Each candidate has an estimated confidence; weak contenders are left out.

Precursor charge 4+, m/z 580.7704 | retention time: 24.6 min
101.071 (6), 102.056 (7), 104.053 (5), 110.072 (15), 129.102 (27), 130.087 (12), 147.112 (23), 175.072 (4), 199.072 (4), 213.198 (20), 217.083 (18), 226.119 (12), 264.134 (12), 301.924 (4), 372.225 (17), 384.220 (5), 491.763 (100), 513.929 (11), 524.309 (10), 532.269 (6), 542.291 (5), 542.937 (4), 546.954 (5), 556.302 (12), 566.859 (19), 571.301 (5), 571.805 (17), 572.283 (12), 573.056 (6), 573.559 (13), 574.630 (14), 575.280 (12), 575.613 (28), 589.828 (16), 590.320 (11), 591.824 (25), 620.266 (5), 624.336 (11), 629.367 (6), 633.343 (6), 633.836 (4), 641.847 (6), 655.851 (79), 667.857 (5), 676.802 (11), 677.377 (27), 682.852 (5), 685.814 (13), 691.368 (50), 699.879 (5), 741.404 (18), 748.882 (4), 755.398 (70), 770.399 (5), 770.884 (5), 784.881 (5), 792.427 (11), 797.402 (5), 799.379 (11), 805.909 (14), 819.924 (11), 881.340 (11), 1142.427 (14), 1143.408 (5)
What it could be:
* QARRSPATNPVSSSGGGMSDDDK (90%)
Chemical formula: C90H150N32O38S; Calculated monoisotopic mass: 2319.0509 Da; Backbone bonds with an ion: 8 of 22; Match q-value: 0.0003; Protein match: Conserved oligomeric Golgi complex subunit 2 (Cog2, Q921L5); Protein's organism: Mus musculus; Measured neutral mass: 2319.052 Da
Identified fragments:
101.071 6 a1
102.056 7 unassigned
104.053 5 imm M
110.072 15 unassigned
129.102 27 y1-H2O
130.087 12 y1-NH3
147.112 23 y1
175.072 4 unassigned
199.072 4 unassigned
213.198 20 unassigned
217.083 18 unassigned
226.119 12 unassigned
264.134 12 unassigned
301.924 4 unassigned
372.225 17 unassigned
384.220 5 b7++
491.763 100 b9++
513.929 11 unassigned
524.309 10 unassigned
532.269 6 unassigned
542.291 5 unassigned
542.937 4 unassigned
546.954 5 unassigned
556.302 12 unassigned
566.859 19 unassigned
571.301 5 unassigned
571.805 17 unassigned
572.283 12 unassigned
573.056 6 unassigned
573.559 13 unassigned
574.630 14 unassigned
575.280 12 unassigned
575.613 28 unassigned
589.828 16 b11++
590.320 11 unassigned
591.824 25 unassigned
620.266 5 unassigned
624.336 11 b12-H2O++
629.367 6 unassigned
633.343 6 b12++
633.836 4 unassigned
641.847 6 unassigned
655.851 79 unassigned
667.857 5 b13-H2O++
676.802 11 unassigned
677.377 27 unassigned
682.852 5 unassigned
685.814 13 unassigned
691.368 50 unassigned
699.879 5 unassigned
741.404 18 unassigned
748.882 4 b15++
755.398 70 unassigned
770.399 5 unassigned
770.884 5 unassigned
784.881 5 unassigned
792.427 11 unassigned
797.402 5 b17-NH3++
799.379 11 unassigned
805.909 14 b17++
819.924 11 unassigned
881.340 11 y9
1142.427 14 y12
1143.408 5 unassigned

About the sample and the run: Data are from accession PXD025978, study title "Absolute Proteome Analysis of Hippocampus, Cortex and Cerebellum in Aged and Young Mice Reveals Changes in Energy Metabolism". The sample derives from Mus musculus. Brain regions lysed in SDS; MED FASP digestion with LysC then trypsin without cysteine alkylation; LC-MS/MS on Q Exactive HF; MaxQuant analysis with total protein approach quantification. Sample details: strain: C57BL/10J; extract: SDS lysate, MED FASP LysC and trypsin digest. Digestion protease: trypsin. Note that the data were acquired on Q Exactive HF with HCD fragmentation.